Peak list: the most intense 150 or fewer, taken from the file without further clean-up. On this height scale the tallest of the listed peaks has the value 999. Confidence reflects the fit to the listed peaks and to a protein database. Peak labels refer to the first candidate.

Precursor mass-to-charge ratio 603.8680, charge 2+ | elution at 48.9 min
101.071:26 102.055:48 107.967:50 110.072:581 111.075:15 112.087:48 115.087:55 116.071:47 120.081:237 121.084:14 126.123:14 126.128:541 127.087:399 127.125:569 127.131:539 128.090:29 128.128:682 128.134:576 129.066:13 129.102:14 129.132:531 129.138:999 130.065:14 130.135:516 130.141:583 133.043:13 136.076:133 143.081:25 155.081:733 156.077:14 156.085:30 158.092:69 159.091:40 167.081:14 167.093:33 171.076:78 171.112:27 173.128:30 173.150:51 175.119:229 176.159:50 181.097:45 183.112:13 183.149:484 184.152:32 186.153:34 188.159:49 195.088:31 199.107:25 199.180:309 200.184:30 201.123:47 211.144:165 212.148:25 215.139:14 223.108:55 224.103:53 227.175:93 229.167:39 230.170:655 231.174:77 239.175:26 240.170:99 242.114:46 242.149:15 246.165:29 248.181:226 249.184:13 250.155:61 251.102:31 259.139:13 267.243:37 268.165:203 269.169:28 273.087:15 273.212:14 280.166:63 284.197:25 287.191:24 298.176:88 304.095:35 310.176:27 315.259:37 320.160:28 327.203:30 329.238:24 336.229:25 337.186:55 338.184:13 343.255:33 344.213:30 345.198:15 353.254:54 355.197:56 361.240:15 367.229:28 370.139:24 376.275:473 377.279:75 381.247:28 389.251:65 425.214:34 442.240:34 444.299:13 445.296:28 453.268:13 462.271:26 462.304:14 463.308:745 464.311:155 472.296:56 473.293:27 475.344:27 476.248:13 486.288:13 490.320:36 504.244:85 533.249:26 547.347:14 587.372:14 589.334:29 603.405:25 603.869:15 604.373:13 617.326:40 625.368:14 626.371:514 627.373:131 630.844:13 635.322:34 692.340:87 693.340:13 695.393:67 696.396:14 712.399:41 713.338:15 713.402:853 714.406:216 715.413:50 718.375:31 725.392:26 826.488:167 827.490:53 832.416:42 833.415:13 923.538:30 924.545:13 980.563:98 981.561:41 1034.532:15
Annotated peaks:
376.275 y1
463.308 y2
626.371 y3
713.402 y4
826.488 y5
923.538 y6
462.271 y6++
980.563 y7
227.175 b2
284.197 b3
381.247 b4
445.296 y2-H2O
695.393 y4-H2O
453.268 y6-H2O++
199.180 a2
353.254 a4
603.869 prec++
268.165 LGP internal
280.166 PLS-H2O internal
298.176 PLS internal
355.197 GPLS internal
136.076 Imm-Y
230.170 intact tag
126.123 reporter
126.128 reporter
127.125 reporter
127.131 reporter
128.128 reporter
128.134 reporter
129.132 reporter
129.138 reporter
130.135 reporter
130.141 reporter
200.184 a2 M+1
231.174 intact tag M+1
269.169 LGP internal M+1
377.279 y1 M+1
464.311 y2 M+1
604.373 prec++ M+1
627.373 y3 M+1
696.396 y4-H2O M+1
714.406 y4 M+1
715.413 y4 M+2
827.490 y5 M+1
924.545 y6 M+1
981.561 y7 M+1
Best hit: ILGPLSYSK(tmt)
Probability correct: 99%
Bond coverage: 7 of 8
Measured neutral mass: 1205.721 Da

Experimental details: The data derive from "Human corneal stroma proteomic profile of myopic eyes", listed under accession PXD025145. Sample organism: Homo sapiens. The sample: run type: fraction series; material: corneal stroma tissue (surgical lenticule); clinical group: myopia; tmt channels: low myopia (3 pools) and high myopia (3 pools); fraction: fraction 11. Digestion of the proteins employed trypsin. Acquisition details: instrument Q Exactive, fragmentation HCD.